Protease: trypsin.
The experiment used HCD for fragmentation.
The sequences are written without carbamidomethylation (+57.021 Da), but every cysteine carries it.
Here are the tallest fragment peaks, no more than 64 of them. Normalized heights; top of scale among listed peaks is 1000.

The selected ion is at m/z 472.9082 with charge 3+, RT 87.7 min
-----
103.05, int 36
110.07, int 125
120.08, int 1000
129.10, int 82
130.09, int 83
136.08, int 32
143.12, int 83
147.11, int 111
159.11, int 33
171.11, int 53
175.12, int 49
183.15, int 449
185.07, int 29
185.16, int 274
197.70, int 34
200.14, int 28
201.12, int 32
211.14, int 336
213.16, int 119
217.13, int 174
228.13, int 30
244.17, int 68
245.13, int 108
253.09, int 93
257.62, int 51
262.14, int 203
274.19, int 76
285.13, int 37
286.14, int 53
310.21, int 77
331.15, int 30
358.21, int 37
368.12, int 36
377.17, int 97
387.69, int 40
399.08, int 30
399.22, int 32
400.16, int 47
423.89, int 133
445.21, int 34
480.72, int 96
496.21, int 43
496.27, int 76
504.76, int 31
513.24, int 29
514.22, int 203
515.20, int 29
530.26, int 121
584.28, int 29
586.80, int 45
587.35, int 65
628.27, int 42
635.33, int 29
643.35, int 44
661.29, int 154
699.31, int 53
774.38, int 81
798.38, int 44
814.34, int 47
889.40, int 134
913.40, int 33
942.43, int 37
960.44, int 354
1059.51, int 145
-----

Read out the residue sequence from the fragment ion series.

Taking the precursor at m/z 472.9082 with its charge of 3+, we get a neutral mass of 1415.703 Da.

y ladder as read from the C-terminus, with water plus a proton (19.018) as the base:
y1 147.11: +128.09 = K
y2 262.14: +115.03 = D
y3 377.17: +115.03 = D
y4 514.22: +137.05 = H
y5 661.29: +147.07 = F
y6 774.38: +113.09 = L/I
y7 889.40: +115.02 = D
y8 960.44: +71.04 = A
y9 1059.51: +99.07 = V
From the final y ion to the whole peptide (MH+): 357.20 = a stretch that the mass alone does not identify

The b ions, taken from the N-terminus, build up from a proton (1.007):
b2 245.13: +244.12 = a gap that could be F + P, or L/I + M
b3 358.21: +113.08 = L/I
b(n) 643.35: +285.14 = a gap that could be E + R, or V + W

So far the sequence reads [gap 244.12]LVADLFHDDK, with masses in place of the unread parts. Leu and Ile weigh the same, so both are written L.

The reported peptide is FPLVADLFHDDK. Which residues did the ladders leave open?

FP weighs 244.121, for the gap of 244.12.
Whole peptide: calculated 1415.709 Da, measured 1415.703.

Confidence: 99%
Fragment annotation: 147.11 y1, 262.14 y2, 377.17 y3, 514.22 y4, 257.62 y4++, 661.29 y5, 331.15 y5++, 774.38 y6, 387.69 y6++, 889.40 y7, 445.21 y7++, 960.44 y8, 480.72 y8++, 1059.51 y9, 530.26 y9++, 586.80 y10++, 635.33 y11++, 423.89 y11+++, 245.13 b2, 358.21 b3, 643.35 b6, 129.10 y1-H2O, 130.09 y1-NH3, 496.21 y4-H2O, 942.43 y8-H2O, 217.13 a2, 143.12 VA-CO internal, 171.11 VA internal, 183.15 PL-CO internal, 185.16 LV-CO internal, 211.14 PL internal, 213.16 LV internal, 253.09 HD internal, 285.13 FH internal, 286.14 VAD internal, 310.21 PLV internal, 368.12 HDD internal, 399.22 LVAD internal, 400.16 FHD internal, 496.27 PLVAD internal, 513.24 DLFH internal, 110.07 imm(H), 120.08 imm(F)